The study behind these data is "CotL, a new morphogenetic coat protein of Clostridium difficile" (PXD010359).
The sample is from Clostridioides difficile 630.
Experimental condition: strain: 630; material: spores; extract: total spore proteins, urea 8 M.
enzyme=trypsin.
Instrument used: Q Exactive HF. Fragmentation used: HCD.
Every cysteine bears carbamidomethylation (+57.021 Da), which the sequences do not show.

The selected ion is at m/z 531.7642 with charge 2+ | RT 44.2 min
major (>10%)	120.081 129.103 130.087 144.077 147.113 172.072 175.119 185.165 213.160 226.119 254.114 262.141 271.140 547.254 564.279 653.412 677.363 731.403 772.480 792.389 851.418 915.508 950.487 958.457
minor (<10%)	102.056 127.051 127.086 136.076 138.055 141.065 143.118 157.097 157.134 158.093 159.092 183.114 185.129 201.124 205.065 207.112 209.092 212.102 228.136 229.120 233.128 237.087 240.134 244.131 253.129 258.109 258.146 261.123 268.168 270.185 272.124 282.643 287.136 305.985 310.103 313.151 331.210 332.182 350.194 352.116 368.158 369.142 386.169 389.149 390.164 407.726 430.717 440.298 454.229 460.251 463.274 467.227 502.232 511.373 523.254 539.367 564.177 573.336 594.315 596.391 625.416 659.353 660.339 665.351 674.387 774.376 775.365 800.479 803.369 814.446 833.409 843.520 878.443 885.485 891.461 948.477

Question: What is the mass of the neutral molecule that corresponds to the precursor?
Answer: By the relation M = (m/z − 1.00728) × 2, M is 1061.514 Da.

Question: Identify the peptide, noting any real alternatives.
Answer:
1. NGVDLPYER (confidence 99%)

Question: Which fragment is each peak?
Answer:
564.28: y4
792.39: y6
677.36: y5
172.07: b2
129.10: GV-CO internal
271.14: b3
175.12: y1
144.08: a2
547.25: y4-NH3
254.11: b3-NH3
948.48: y8
369.14: b4-NH3
136.08: imm. Y
201.12: DL-CO internal
891.46: y7
272.12: GVD internal
386.17: b4
467.23: y3
368.16: b4-H2O
282.64: y4++
774.38: y6-H2O
157.10: GV internal
390.16: PYE internal
659.35: y5-H2O
523.25: parent-NH3++
233.13: PY-CO internal
261.12: PY internal
775.37: y6-NH3
287.14: y2-NH3
102.06: imm. E
253.13: b3-H2O
158.09: y1-NH3
660.34: y5-NH3
229.12: DL internal

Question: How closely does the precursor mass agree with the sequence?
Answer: theoretical_mz=531.7644; error=-0.3 ppm.